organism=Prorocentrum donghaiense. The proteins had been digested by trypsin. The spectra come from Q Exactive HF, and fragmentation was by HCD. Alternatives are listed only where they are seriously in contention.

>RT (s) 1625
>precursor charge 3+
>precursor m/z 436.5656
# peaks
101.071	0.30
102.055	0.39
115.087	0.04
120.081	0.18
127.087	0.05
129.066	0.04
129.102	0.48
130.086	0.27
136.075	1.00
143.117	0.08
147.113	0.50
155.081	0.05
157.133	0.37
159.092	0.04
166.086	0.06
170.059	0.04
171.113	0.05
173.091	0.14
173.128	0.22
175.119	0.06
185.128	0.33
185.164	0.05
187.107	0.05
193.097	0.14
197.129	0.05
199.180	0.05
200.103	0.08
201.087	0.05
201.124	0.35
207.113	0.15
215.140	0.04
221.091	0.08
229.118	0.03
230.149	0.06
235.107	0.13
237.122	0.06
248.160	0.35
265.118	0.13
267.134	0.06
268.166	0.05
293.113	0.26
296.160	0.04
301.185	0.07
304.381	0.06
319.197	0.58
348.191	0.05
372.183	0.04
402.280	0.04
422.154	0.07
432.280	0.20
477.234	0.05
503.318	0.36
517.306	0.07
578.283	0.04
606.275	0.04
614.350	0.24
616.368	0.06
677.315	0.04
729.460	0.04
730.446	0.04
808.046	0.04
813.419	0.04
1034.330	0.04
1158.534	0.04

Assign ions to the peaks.
imm Q (101.071), imm E (102.055), y1-H2O (129.102), y1-NH3 (130.086), imm Y (136.075), y1 (147.113), int(AT-H2O) (155.081), a2 (157.133), int(AT) (173.091), b2 (185.128), int(AQ) (200.103), int(EA) (201.087), int(AY-CO) (207.113), y2-H2O (230.149), int(AY) (235.107), y2 (248.160), int(YE-CO) (265.118), int(YE) (293.113), y3-H2O (301.185), y3 (319.197), b3 (348.191), int(YEE) (422.154), y4 (432.280), b4 (477.234), y5 (503.318), a5 (578.283), b5 (606.275), y6-NH3 (614.350), b6 (677.315)

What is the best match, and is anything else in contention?
  LAYEEAQAIATK | 0.99

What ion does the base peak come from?
Peak m/z 136.075 -> imm Y: the immonium ion of tyrosine.

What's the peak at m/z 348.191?
m/z 348.191 corresponds to b3, i.e. the first 3 residues (LAY), charge 1+.

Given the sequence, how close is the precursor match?
The error is -1.5 ppm, given a calculated m/z of 436.5662.